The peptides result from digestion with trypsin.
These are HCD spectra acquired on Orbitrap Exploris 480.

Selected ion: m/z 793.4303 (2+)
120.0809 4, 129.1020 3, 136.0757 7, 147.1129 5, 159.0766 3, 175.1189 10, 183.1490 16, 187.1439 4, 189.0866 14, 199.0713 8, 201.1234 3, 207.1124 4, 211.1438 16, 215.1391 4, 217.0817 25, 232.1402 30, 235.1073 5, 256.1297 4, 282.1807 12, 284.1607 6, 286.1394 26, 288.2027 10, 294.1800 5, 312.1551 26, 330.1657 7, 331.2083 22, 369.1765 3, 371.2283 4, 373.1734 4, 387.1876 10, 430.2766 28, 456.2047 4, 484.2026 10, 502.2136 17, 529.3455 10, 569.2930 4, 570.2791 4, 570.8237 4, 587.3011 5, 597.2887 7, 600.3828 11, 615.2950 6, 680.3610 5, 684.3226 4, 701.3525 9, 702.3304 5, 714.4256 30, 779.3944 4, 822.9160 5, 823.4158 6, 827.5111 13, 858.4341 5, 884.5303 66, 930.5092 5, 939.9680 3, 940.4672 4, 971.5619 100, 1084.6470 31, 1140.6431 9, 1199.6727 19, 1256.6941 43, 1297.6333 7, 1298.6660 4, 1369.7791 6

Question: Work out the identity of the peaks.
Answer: y10 at 971.5619, y9 at 884.5303, y13 at 1256.6941, y11 at 1084.6470, y7 at 714.4256, y2 at 232.1402, y4 at 430.2766, b3-H2O at 312.1551, int. LGD at 286.1394, b2 at 217.0817, y3 at 331.2083, y12 at 1199.6727, b5 at 502.2136, a2 at 189.0866, y8 at 827.5111, y6 at 600.3828, b5-H2O at 484.2026, y5 at 529.3455, b4 at 387.1876, y1 at 175.1189, b2-H2O at 199.0713, b3 at 330.1657, b6-H2O at 597.2887, b6 at 615.2950, y14 at 1369.7791, b7 at 702.3304, a6 at 587.3011, int. TL-CO at 187.1439, b7-H2O at 684.3226, int. TL at 215.1391, int. LSGL at 371.2283, int. GDLS at 373.1734, int. LS at 201.1234, b4-H2O at 369.1765

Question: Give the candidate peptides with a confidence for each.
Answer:
1) DTLGDLSGLNAVVVGR - 0.99